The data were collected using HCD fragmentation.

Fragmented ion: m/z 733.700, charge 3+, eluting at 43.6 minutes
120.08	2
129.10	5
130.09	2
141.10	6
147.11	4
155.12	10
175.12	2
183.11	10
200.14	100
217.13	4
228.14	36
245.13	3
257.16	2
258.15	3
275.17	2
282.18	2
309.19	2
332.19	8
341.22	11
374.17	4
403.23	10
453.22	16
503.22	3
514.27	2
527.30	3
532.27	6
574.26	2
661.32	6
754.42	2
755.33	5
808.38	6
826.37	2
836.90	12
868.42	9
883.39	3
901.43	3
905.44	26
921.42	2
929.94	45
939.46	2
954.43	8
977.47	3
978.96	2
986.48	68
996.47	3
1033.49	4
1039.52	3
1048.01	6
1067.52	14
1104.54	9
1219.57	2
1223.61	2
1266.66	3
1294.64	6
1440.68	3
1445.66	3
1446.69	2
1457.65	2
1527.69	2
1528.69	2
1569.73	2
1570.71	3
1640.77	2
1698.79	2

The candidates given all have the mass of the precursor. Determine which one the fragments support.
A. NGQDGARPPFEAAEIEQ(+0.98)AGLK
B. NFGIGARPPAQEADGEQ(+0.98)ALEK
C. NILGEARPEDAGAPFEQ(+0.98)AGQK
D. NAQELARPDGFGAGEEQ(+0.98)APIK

(C)

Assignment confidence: 99%
Fragment ions: {"imm F": 120.08, "y1-H2O": 129.10, "y1-NH3": 130.09, "y1": 147.11, "a2": 200.14, "int(PF-CO)": 217.13, "b2": 228.14, "int(PF)": 245.13, "y2-H2O": 257.16, "y2-NH3": 258.15, "y2": 275.17, "y3": 332.19, "b3": 341.22, "int(PFE)": 374.17, "y4": 403.23, "y8++": 453.22, "int(PFEQ(+0.98))": 503.22, "y5": 532.27, "int(PFEQ(+0.98)A)": 574.26, "y6": 661.32, "b7": 754.42, "y7": 808.38, "y16++": 836.90, "y17++": 901.43, "y8": 905.44, "y18-NH3++": 921.42, "y18++": 929.94, "y19-H2O++": 977.47, "y19++": 986.48, "y10": 1033.49, "y11": 1104.54, "y12": 1219.57, "b12": 1223.61, "a13": 1266.66, "b13": 1294.64, "y14": 1445.66}